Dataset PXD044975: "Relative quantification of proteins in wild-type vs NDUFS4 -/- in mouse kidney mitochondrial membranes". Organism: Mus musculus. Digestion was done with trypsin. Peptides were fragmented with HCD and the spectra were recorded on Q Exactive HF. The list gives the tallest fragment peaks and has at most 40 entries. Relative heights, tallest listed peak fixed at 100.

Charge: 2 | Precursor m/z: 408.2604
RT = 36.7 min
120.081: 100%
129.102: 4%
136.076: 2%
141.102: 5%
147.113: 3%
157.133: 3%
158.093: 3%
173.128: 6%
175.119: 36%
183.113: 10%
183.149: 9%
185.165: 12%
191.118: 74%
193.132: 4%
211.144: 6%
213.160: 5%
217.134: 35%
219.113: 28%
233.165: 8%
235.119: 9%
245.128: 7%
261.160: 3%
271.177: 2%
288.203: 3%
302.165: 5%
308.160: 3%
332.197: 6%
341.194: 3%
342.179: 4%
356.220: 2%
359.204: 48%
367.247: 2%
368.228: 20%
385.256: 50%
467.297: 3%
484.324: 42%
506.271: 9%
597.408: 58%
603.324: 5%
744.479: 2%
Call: AFIVPIR
Probability: 99%
Modified residues: none
Molecular formula: C40H66N10O8
Calculated mass: 814.5065 Da
Matched intensity: 74%
Backbone bonds with an ion: 6 of 6
Species: Mus musculus
Neutral mass: 814.506 Da
Fragment matches:
120.08: immonium F
191.12: a2
597.41: y5
385.26: y3
484.32: y4
175.12: y1
219.11: b2
368.23: y3-NH3
185.17: IV-CO internal
183.15: PI-CO internal
233.17: FI-CO internal
332.20: b3
211.14: PI internal
213.16: IV internal
261.16: FI internal
288.20: y2
158.09: y1-NH3
467.30: y4-NH3
367.25: y3-H2O
271.18: y2-NH3
744.48: y6